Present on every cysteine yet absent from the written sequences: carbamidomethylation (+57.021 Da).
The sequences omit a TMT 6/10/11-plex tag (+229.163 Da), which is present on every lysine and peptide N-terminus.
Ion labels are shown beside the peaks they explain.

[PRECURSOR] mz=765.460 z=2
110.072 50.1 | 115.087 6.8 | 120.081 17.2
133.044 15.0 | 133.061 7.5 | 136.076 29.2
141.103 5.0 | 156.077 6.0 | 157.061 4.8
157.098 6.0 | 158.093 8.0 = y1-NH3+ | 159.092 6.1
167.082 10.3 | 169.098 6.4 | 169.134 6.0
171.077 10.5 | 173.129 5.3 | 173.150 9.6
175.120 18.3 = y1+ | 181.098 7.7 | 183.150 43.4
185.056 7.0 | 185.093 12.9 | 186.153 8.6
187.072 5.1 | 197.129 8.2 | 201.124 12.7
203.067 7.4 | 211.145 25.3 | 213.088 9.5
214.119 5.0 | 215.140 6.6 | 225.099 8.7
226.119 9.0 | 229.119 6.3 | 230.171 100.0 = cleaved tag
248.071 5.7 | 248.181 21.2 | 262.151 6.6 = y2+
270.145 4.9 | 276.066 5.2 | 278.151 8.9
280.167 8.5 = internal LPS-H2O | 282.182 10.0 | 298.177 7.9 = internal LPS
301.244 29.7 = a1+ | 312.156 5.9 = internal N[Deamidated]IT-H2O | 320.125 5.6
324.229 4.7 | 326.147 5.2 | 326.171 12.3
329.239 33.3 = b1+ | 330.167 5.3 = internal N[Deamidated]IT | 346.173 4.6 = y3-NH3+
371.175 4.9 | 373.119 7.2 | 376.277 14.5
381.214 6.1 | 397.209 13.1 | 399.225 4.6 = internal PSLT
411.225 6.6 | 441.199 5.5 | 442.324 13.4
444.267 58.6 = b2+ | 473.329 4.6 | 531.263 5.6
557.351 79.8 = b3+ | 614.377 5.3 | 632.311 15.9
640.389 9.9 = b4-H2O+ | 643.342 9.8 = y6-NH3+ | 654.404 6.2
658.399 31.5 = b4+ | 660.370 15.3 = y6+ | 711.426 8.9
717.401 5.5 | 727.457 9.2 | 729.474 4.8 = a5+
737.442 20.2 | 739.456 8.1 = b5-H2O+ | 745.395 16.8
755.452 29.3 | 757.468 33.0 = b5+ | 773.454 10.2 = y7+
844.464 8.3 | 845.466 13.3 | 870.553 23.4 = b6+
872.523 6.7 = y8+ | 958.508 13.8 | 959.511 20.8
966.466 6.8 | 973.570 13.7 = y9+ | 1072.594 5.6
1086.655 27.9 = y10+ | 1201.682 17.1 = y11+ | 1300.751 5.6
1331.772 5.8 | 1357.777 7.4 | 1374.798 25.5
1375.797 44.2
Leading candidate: VN[Deamidated]ITVLPSLTSR
ID confidence: secure, 99%
Mods: deamidation on N2
Share of listed intensity explained: 41%
Backbone bonds with an ion: 8 of 11
Taxon: Mus musculus
Measured neutral mass: 1528.905 Da

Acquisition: Source species: Mus musculus. Conditions of this sample: strain: C57BL/6J; material: pancreatic islets.